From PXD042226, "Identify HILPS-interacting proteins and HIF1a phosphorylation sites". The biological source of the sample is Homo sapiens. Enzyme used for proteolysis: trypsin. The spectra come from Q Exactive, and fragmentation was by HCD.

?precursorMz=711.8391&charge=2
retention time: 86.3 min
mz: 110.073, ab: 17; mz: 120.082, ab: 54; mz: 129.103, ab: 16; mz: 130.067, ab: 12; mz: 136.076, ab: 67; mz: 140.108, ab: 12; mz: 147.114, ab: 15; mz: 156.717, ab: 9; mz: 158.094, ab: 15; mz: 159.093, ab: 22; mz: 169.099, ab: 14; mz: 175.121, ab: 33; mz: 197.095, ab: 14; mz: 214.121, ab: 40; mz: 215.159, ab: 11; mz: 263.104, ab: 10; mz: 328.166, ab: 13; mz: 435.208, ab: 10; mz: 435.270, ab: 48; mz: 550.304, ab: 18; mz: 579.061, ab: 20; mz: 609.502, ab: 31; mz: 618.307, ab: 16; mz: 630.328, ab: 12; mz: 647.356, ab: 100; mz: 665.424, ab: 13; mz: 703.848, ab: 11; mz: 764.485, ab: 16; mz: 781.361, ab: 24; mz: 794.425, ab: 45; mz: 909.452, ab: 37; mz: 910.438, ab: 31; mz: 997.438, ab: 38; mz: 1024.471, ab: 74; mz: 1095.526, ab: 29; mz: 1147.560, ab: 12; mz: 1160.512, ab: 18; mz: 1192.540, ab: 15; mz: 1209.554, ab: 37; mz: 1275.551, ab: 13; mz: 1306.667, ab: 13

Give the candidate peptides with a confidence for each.
VNNADDFPN[Deamidated]LFR (confidence 0.98)

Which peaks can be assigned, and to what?
F immonium 120.082
y1-NH3 158.094
y1 175.121
b2-NH3 197.095
b2 214.121
int DF 263.104
b3 328.166
y3 435.270
y4 550.304
y5-NH3 630.328
y5 647.356
y6 794.425
y7 909.452
y8 1024.471
y9 1095.526
y10-NH3 1192.540
y10 1209.554

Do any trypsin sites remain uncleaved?
None present.

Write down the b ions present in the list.
b2 and b3.